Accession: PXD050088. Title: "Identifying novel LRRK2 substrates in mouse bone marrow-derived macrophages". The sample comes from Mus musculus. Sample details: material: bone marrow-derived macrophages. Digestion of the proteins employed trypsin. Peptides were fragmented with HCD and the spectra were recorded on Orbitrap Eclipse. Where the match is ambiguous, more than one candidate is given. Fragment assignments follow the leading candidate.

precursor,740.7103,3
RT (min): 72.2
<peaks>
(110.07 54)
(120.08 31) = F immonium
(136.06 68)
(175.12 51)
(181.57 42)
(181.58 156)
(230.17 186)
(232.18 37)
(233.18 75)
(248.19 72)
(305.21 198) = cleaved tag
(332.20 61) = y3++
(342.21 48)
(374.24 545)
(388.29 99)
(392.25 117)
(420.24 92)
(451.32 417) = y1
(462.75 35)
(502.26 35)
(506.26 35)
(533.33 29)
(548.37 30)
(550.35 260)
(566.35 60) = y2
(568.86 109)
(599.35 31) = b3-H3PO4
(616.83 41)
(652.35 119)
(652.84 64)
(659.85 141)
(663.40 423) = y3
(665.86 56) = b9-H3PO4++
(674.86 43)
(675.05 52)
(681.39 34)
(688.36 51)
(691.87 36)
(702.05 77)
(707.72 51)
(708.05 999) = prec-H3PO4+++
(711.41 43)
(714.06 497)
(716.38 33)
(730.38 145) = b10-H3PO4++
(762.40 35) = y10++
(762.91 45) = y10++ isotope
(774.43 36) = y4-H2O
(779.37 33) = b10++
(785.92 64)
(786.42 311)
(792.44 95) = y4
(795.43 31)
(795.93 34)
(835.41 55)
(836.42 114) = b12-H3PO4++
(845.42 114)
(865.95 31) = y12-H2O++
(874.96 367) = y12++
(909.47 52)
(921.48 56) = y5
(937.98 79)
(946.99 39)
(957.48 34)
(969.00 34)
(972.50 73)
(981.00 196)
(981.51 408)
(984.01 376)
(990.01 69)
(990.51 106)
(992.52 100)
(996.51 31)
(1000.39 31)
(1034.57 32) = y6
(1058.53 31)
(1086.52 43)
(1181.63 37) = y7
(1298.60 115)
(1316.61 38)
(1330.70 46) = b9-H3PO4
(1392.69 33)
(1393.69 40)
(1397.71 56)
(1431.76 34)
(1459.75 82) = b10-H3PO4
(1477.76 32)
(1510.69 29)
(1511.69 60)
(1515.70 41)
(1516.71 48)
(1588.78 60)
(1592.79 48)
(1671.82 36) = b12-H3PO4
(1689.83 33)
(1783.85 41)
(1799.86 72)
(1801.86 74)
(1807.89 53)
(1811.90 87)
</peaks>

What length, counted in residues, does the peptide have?
Peptide length = 13 residues.

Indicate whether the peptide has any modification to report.
Yes, this peptide carries a TMTpro tag on the N-terminus, phosphorylation on S1 and a TMTpro tag on K13.

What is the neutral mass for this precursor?
Computed: 2219.109 Da. Method: (m/z − 1.00728) × 3.

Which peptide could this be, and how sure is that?
* (+304.21)-S(+79.97)PQGREFLEEPDK(+304.21) 0.99

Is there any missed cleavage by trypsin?
1 altogether: after R5.